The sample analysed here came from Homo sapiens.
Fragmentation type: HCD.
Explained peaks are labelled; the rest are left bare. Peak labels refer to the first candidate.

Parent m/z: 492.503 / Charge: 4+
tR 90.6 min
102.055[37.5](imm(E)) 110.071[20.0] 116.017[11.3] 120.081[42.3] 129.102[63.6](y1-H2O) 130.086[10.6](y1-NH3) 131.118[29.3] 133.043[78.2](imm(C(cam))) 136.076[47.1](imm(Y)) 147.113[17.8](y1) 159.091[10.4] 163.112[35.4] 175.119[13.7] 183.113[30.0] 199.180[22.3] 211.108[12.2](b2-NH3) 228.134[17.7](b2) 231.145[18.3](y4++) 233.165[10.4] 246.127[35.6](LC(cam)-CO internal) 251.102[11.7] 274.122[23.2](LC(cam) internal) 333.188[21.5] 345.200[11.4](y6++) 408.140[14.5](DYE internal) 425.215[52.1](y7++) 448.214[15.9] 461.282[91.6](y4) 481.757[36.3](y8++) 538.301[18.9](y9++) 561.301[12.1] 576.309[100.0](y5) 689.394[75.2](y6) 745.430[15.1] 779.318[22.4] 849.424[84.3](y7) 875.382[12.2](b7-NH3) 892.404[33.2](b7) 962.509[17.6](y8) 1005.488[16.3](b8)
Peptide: LNEKDYELLC(cam)LDGTRK
Certainty: 99%
Mods: carbamidomethylation on C10
Calculated monoisotopic mass: 1965.9830 Da
Intensity explained: 74%
Protein match: Serotransferrin (TF, P02787)
Residues: 573-588
Precursor neutral mass: 1965.983 Da
Order taken from the database: L1-N2, E3-E7, G13-R15